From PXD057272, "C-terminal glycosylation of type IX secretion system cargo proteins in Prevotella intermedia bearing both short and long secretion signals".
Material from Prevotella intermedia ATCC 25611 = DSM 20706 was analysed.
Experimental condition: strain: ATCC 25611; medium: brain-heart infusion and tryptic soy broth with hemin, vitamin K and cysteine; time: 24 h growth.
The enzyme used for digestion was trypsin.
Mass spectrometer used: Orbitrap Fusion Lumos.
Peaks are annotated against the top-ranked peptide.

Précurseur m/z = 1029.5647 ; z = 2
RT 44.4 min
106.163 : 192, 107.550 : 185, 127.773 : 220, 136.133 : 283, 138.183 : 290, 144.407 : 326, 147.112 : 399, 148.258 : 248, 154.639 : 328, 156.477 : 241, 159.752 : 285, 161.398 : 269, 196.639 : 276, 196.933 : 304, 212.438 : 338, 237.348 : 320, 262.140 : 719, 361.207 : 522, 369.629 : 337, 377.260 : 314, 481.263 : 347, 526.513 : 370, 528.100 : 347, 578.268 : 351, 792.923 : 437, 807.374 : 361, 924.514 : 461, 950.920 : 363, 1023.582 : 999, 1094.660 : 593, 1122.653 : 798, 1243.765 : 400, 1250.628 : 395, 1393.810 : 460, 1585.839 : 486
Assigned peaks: y1 = 147.11 | y2 = 262.14 | y3 = 361.21 | b14^2+ = 792.92 | b8 = 924.51 | b9 = 1023.58 | a10 = 1094.66 | b10 = 1122.65
Assignment: ISIRPEDLVVGQNYIVDK
Assignment confidence: 90%
Other possibilities: nothing close
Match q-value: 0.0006
Measured neutral mass: 2057.115 Da
Order taken from the database: I1-L8, G11-Y14